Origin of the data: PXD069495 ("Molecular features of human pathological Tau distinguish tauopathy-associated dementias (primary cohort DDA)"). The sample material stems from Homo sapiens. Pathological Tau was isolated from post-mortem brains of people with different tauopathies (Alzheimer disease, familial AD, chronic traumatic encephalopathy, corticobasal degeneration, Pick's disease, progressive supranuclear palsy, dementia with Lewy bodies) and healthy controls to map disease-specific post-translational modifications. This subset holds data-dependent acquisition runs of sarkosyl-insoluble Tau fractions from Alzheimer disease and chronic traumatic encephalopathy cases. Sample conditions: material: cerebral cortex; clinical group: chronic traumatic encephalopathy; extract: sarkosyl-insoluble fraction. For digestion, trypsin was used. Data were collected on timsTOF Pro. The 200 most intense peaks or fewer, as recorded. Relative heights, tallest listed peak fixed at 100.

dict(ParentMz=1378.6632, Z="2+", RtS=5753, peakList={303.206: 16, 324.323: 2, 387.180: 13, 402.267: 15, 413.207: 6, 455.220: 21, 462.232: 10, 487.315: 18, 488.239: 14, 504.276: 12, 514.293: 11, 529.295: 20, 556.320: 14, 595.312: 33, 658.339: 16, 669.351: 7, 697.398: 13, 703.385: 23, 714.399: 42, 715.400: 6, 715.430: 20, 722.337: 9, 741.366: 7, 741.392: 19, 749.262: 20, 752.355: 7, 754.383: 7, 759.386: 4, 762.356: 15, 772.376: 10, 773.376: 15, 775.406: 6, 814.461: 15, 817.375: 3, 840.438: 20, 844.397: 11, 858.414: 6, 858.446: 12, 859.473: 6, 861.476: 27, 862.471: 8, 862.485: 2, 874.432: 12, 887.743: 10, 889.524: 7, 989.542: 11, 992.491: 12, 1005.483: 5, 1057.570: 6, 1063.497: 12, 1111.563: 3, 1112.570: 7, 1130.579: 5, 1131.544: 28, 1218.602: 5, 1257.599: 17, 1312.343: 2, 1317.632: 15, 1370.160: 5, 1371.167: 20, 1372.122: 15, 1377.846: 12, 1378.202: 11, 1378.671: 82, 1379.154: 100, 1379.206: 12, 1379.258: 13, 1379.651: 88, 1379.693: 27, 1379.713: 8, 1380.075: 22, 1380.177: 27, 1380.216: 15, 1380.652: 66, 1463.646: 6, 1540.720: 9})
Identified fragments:
- y4, 504.28
- y6, 714.40
- y7, 861.48
- y8, 989.54
- y13, 1540.72
- y20^2+, 1063.50
- y24^2+, 1257.60
- b8, 759.39
- b9, 858.45
- y13-17^2+, 762.36
- b4-18, 413.21
- b8-18, 741.37
- b9-18, 840.44
- b12-18, 1111.56
- prec-17^2+, 1370.16
- prec^2+, 1378.67
- y6 13C, 715.40
- y7 13C, 862.49
Leading candidate: ELTSSLAGVGDVSFDSDSQFPLDELK (0.90)
Modifications: none
Chemical formula: C120H186N28O46
Calculated mass: 2755.3076 Da
Intensity explained: 23%
Organism: Homo sapiens
Precursor neutral mass: 2755.312 Da